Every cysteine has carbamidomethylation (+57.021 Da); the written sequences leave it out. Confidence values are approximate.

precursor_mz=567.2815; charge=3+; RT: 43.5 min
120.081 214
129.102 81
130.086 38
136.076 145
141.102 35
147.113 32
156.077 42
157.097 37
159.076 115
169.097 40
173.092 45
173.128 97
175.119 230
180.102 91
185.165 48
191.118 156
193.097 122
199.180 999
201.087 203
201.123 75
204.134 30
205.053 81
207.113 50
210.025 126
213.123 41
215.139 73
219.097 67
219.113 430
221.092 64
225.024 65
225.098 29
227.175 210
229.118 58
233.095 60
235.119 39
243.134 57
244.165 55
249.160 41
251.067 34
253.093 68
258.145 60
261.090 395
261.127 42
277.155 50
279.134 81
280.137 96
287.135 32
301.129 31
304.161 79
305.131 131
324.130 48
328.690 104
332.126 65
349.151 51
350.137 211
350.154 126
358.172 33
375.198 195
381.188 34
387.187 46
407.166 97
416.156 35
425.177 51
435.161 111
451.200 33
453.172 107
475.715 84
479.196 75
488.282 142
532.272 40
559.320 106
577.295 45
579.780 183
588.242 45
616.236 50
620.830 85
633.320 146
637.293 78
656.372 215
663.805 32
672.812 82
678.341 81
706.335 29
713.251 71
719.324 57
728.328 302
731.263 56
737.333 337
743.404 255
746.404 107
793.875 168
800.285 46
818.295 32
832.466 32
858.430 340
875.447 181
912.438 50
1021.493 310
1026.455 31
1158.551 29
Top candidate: LIEADHYDSPAIAER (very high)
Mods: none
Error: +0.8 ppm
Bond coverage: 14 of 14
Protein match: Spectrin alpha chain (PLOB_00023024, A0ABN8NM60)
Residues: 1458-1472
Organism: Porites lobata
Measured neutral mass: 1698.823 Da
Order taken from the database: none
Peak identities:
- 136.076: Imm-Y
- 141.102: internal PA-CO
- 169.097: internal PA
- 173.092: internal EA-CO
- 175.119: y1
- 199.180: a2
- 201.087: internal EA
- 215.139: internal IE-CO
- 225.098: internal DH-CO
- 227.175: b2
- 243.134: internal IE
- 253.093: internal DH
- 287.135: y2-NH3
- 301.129: internal HY
- 304.161: y2
- 324.130: internal ADH
- 328.690: y6²⁺
- 358.172: y3-NH3
- 375.198: y3
- 416.156: internal DHY
- 453.172: internal EADH
- 488.282: y4
- 559.320: y5
- 579.780: y10²⁺
- 637.293: y11²⁺
- 656.372: y6
- 663.805: y12-H2O²⁺
- 672.812: y12²⁺
- 728.328: y13-H2O²⁺
- 737.333: y13²⁺
- 743.404: y7
- 793.875: y14²⁺
- 858.430: y8
- 1021.493: y9
- 1026.455: b9-H2O
- 1158.551: y10

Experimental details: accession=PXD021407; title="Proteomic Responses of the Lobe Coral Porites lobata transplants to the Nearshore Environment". The sample under study is from Porites lobata. Conditions of this sample: material: coral fragment; extract: host S9 post-mitochondrial protein fraction, tryptic digest. The protease used was trypsin. Peptides were fragmented with HCD and the spectra were recorded on Q Exactive.